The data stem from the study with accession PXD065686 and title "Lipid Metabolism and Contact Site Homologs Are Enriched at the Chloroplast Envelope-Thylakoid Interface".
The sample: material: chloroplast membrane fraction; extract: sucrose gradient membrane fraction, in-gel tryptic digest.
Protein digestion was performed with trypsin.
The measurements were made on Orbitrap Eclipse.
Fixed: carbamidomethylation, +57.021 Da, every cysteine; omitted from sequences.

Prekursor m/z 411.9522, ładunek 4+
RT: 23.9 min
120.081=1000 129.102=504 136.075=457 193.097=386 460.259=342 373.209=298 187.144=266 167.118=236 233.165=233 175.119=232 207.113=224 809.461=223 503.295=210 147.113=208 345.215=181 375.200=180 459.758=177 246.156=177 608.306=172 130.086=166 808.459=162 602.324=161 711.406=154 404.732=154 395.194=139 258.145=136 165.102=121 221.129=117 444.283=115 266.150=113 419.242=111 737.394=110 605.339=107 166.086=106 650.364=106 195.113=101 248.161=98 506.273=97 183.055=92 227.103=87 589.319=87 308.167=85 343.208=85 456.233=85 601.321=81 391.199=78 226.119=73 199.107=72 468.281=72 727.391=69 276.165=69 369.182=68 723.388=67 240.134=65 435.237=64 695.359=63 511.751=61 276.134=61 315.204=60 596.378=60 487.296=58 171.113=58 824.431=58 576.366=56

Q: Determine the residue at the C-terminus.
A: Arginine (R).

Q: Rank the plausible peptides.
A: FKDVDESSSFKEAR
How sure: confident, 99%

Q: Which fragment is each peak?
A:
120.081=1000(imm(F)) 129.102=504(n/a) 136.075=457(n/a) 193.097=386(n/a) 460.259=342(n/a) 373.209=298(n/a) 187.144=266(n/a) 167.118=236(n/a) 233.165=233(n/a) 175.119=232(y1) 207.113=224(n/a) 809.461=223(n/a) 503.295=210(y4) 147.113=208(n/a) 345.215=181(n/a) 375.200=180(y3) 459.758=177(n/a) 246.156=177(y2) 608.306=172(n/a) 130.086=166(n/a) 808.459=162(n/a) 602.324=161(n/a) 711.406=154(n/a) 404.732=154(n/a) 395.194=139(n/a) 258.145=136(n/a) 165.102=121(n/a) 221.129=117(n/a) 444.283=115(n/a) 266.150=113(n/a) 419.242=111(n/a) 737.394=110(y6) 605.339=107(n/a) 166.086=106(n/a) 650.364=106(y5) 195.113=101(n/a) 248.161=98(n/a) 506.273=97(n/a) 183.055=92(n/a) 227.103=87(n/a) 589.319=87(n/a) 308.167=85(n/a) 343.208=85(n/a) 456.233=85(y8++) 601.321=81(n/a) 391.199=78(b3) 226.119=73(n/a) 199.107=72(n/a) 468.281=72(n/a) 727.391=69(n/a) 276.165=69(n/a) 369.182=68(n/a) 723.388=67(n/a) 240.134=65(n/a) 435.237=64(n/a) 695.359=63(n/a) 511.751=61(y9-H2O++) 276.134=61(n/a) 315.204=60(n/a) 596.378=60(n/a) 487.296=58(n/a) 171.113=58(n/a) 824.431=58(y7) 576.366=56(n/a)